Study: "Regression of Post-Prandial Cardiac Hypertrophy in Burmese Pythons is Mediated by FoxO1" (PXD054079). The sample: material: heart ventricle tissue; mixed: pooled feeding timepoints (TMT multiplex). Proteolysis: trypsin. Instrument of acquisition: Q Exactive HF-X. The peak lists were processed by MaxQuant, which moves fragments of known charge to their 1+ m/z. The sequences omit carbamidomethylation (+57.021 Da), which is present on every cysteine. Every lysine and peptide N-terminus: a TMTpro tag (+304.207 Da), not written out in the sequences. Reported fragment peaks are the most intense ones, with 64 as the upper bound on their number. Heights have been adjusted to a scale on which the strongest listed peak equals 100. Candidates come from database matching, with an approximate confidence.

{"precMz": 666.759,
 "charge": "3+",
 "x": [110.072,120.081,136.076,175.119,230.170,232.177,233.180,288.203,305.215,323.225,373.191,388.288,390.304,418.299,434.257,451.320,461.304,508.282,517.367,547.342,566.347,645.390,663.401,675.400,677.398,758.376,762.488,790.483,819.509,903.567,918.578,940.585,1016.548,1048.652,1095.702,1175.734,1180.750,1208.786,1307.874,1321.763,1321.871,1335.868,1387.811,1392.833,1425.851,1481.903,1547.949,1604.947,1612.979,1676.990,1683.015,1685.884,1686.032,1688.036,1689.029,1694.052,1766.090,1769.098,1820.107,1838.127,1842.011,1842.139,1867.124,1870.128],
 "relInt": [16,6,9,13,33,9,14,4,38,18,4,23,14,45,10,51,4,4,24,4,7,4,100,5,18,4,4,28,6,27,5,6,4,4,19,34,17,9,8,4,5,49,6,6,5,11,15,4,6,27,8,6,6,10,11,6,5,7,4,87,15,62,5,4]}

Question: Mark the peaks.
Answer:
451.320 y1 +K
566.347 y2 +D
663.401 y3 +P
1095.702 y4 +K
1208.786 y5 +L
1321.871 y6 +L
1481.903 y7 +C
418.299 b1 +L
517.367 b2 +V
677.398 b3 +C
790.483 b4 +L
903.567 b5 +L
1335.868 b6 +K
1547.949 b8 +PD
645.390 y3-H2O
390.304 a1
762.488 a4
1307.874 a6
373.191 int. VCL
819.509 int. CLLK
305.215 cleaved tag

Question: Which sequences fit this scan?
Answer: LVCLLKPDK, 0.99